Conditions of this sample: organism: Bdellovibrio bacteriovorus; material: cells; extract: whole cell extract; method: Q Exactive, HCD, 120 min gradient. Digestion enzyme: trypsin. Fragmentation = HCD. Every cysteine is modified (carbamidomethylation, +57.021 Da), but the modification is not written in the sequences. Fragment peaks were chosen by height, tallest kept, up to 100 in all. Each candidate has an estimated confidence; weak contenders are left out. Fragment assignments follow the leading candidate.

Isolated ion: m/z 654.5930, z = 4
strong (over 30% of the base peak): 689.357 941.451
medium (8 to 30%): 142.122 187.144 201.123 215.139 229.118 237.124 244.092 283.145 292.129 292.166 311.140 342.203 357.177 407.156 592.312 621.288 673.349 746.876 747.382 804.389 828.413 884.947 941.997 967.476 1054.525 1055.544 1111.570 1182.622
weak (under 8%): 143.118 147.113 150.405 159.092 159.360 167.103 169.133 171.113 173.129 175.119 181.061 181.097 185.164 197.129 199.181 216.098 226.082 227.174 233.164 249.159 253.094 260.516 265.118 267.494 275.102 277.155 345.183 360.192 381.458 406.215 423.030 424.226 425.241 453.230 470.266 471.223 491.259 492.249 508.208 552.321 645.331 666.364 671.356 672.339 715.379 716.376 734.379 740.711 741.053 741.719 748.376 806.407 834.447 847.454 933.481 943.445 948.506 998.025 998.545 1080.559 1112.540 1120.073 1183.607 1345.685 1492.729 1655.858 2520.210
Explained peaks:
* 175.119 = y1
* 491.259 = y4
* 592.312 = y5
* 689.357 = y6
* 345.183 = y6(2+)
* 804.389 = y7
* 941.451 = y8
* 471.223 = y8(2+)
* 1054.525 = y9
* 1182.622 = y10
* 1345.685 = y11
* 673.349 = y11(2+)
* 1492.729 = y12
* 746.876 = y12(2+)
* 828.413 = y13(2+)
* 884.947 = y14(2+)
* 998.025 = y16(2+)
* 1055.544 = y17(2+)
* 215.139 = b2
* 621.288 = b5
* 734.379 = b6
* 847.454 = b7
* 237.124 = y4-H2O(2+)
* 671.356 = y6-H2O
* 672.339 = y6-NH3
* 197.129 = b2-H2O
* 360.192 = b3-H2O
* 187.144 = a2
* 199.181 = internal LL-CO
* 201.123 = internal DL-CO
* 216.098 = internal TN
* 227.174 = internal LL
* 229.118 = internal DL
* 244.092 = internal QD
* 249.159 = internal LY-CO
* 253.094 = internal HD
* 265.118 = internal TY
* 277.155 = internal LY
* 283.145 = internal YF-CO
* 292.129 = internal YQ
* 292.166 = internal YK
* 311.140 = internal YF
* 342.203 = internal DLL
* 357.177 = internal QDL
* 407.156 = internal YQD
* 424.226 = internal LYF
* 552.321 = internal FYKI
* 747.382 = y12(2+) iso1
Peptide: ITYQDLLLYFYKIHDPTTTNR (prob. 99%)
Modifications: none; Formula: C122H183N29O35; Theoretical neutral mass: 2614.3431 Da; Precursor error: -0.1 ppm; Share of listed intensity explained: 76%; Bonds covered: 16 of 20; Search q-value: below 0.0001; Source protein: Peptide methionine sulfoxide reductase MsrA (msrA, Q6MP12); Residues: 99-119; Residues the ladder does not order: I1-T2, Y3-Q4, T18-N20